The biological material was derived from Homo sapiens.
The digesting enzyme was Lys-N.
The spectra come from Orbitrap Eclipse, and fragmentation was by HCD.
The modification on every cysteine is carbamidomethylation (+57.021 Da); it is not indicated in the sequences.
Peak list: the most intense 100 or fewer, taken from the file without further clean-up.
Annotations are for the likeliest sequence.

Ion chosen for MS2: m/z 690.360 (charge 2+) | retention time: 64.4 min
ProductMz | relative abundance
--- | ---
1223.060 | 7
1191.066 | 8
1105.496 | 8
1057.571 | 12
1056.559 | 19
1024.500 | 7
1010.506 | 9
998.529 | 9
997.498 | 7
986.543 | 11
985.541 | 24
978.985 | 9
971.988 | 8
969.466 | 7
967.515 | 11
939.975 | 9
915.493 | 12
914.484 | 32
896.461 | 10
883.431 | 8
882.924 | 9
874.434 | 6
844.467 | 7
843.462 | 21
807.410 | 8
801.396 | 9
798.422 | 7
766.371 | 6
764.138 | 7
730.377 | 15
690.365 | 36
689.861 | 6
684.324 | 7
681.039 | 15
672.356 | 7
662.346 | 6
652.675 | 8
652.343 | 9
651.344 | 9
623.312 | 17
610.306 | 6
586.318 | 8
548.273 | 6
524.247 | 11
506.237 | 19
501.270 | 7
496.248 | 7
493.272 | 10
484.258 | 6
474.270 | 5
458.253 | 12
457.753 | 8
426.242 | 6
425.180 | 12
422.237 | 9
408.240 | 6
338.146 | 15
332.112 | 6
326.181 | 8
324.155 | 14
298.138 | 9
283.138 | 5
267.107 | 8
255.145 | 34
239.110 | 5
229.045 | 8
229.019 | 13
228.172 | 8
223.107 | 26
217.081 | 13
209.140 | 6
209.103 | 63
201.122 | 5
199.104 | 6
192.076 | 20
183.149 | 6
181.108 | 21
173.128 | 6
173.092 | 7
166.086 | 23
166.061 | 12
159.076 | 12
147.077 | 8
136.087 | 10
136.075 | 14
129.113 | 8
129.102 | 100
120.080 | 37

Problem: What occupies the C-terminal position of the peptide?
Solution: Phenylalanine, F.

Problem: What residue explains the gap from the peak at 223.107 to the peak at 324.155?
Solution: A difference of 101.048 is observed; it matches threonine (T), residue mass 101.048.

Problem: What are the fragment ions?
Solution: 120.080 imm. F, 690.365 p++, 914.484 b10, 223.107 y2, 985.541 b11, 166.086 y1, 843.462 b9, 1056.559 b12, 730.377 b8, 324.155 y3, 915.493 b10 13C, 1057.571 b12 13C, 458.253 b4, 967.515 b11-H2O, 986.543 b11 13C, 493.272 b11++, 422.237 b9++, 457.753 b10++, 586.318 b6, 844.467 b9 13C, 484.258 b11-H2O++

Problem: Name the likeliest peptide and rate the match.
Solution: KTVEGAGSIAAATGF
Assignment confidence: almost certain, 99%